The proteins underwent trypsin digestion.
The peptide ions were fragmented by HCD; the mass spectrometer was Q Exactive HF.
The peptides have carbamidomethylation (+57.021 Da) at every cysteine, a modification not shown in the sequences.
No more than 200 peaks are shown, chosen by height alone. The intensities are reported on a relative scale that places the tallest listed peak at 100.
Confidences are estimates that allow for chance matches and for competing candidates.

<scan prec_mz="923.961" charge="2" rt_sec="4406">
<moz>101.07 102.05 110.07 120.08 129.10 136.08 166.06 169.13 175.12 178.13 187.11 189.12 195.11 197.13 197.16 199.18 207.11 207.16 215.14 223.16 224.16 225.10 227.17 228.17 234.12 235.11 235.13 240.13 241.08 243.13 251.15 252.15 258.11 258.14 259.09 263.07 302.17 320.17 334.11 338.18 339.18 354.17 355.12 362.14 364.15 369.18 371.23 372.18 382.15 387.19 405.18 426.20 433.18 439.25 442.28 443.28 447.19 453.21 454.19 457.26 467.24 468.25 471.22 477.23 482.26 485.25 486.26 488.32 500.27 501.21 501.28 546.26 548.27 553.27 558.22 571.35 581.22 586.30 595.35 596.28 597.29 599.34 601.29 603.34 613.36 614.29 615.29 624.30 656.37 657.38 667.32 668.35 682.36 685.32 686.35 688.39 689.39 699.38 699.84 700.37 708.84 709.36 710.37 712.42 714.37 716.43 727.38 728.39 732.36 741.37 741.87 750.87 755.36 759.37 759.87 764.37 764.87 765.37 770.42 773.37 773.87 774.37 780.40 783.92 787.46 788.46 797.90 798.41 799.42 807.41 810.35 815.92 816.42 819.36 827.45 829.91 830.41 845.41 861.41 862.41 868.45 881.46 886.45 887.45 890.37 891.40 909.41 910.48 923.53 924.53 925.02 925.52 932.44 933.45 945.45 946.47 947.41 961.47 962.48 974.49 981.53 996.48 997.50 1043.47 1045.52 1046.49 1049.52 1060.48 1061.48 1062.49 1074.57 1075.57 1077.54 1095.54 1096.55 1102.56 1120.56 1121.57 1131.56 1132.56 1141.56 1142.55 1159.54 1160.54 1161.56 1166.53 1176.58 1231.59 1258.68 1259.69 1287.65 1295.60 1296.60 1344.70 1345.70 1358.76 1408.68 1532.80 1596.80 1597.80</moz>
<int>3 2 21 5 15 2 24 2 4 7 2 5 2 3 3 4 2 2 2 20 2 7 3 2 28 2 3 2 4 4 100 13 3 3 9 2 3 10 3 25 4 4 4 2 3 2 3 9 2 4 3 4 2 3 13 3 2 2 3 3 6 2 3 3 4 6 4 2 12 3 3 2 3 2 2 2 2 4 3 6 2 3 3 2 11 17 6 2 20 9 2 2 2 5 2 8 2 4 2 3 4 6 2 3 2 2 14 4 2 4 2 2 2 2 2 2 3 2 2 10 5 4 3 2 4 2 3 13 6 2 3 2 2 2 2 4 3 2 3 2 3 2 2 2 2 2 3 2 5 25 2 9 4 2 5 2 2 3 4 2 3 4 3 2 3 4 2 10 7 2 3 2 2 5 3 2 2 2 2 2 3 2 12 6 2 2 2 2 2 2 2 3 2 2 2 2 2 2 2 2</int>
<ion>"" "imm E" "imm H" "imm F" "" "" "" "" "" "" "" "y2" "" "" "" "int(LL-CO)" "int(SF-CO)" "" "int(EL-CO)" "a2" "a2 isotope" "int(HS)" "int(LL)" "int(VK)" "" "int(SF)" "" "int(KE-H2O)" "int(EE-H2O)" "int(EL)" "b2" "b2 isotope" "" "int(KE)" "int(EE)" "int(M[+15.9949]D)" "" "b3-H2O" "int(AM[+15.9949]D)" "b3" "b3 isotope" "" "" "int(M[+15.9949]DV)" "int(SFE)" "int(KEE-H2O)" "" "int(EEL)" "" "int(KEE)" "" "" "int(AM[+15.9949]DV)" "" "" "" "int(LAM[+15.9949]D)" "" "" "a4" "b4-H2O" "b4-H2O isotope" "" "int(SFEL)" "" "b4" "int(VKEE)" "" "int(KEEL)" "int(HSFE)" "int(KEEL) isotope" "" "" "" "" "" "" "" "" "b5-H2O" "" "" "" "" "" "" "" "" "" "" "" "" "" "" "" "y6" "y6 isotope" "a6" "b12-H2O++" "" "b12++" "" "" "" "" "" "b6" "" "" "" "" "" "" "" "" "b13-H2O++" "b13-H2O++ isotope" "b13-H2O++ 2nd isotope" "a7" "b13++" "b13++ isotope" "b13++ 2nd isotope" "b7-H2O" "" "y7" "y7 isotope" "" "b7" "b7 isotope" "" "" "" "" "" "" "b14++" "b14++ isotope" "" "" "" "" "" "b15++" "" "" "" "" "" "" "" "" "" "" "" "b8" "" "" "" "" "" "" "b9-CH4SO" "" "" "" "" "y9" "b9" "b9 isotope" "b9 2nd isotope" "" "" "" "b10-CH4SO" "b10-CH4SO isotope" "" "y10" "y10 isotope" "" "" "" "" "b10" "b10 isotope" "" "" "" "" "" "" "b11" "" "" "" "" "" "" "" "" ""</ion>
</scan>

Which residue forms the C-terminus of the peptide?
Glycine, i.e. G.

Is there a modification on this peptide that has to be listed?
Yes, modified as follows: oxidation on M8.

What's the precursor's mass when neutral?
The neutral mass is 1845.907 Da, from (m/z − 1.00728) × 2.

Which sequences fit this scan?
1. LHSFELAM[+15.9949]DVKEELLG, highly likely, 90%

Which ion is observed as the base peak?
The ion b2 gives the peak at m/z 251.15; it corresponds to the first 2 residues (LH), charge 1+.

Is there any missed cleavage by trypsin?
Count: 1. Location: after K11.

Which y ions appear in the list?
y2, y6, y7, y9 and y10.